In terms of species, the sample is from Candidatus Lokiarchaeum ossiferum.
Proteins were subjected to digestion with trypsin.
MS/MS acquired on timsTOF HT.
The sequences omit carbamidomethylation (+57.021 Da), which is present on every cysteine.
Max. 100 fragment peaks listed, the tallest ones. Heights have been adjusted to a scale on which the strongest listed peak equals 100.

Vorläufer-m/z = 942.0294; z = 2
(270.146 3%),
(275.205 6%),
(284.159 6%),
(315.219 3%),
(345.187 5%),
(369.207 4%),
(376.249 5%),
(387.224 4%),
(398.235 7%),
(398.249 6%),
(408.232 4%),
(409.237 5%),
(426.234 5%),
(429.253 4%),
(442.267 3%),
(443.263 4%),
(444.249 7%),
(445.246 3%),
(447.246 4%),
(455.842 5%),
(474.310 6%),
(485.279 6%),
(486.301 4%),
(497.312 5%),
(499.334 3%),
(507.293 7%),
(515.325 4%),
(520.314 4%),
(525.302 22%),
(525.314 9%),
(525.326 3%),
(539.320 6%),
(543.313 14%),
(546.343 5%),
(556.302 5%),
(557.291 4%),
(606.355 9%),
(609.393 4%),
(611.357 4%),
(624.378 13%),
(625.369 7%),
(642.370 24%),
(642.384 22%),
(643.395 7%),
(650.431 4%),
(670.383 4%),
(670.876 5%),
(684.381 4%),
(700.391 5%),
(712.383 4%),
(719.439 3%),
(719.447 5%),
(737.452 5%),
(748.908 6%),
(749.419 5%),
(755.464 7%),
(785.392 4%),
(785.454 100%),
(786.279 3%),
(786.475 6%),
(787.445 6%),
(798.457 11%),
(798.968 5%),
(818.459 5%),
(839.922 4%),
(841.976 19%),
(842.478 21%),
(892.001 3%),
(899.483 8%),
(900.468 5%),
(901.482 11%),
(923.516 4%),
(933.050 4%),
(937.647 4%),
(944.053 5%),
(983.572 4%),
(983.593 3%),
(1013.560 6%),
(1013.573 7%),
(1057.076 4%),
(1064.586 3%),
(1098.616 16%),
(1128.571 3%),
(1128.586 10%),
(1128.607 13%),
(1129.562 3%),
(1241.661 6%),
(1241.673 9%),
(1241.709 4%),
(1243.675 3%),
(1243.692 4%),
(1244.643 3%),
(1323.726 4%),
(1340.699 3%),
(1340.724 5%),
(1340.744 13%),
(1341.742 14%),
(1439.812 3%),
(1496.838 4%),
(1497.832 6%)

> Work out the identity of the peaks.
275.205 y2, 376.249 y3, 785.454 y8, 900.468 y9, 1013.560 y10, 507.293 y10²⁺, 1128.586 y11, 1241.673 y12, 1340.744 y13, 670.876 y13²⁺, 1439.812 y14, 1496.838 y15, 748.908 y15²⁺, 798.457 y16²⁺, 841.976 y17²⁺, 387.224 b4, 444.249 b5, 543.313 b6, 642.384 b7, 755.464 b8, 983.572 b10, 1098.616 b11, 670.383 y7-H2O, 1323.726 y13-NH3, 270.146 b3-H2O, 369.207 b4-H2O, 426.234 b5-H2O, 525.302 b6-H2O, 624.378 b7-H2O, 737.452 b8-H2O, 842.478 y17²⁺ M+1, 1341.742 y13 M+1, 1497.832 y15 M+1

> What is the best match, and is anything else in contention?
{"TVSVGVVLDIDPGSAPTKK": "99%"}

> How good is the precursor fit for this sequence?
The mass error is +1.6 ppm, as the calculated m/z is 942.0278.

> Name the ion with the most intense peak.
m/z 785.454, ion y8, the last 8 residues (PGSAPTKK), charge 1+.

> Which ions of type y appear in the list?
y2, y3, y8, y9, y10, y11, y12, y13, y14, y15, y16 and y17.

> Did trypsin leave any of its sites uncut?
1 missed, following K18.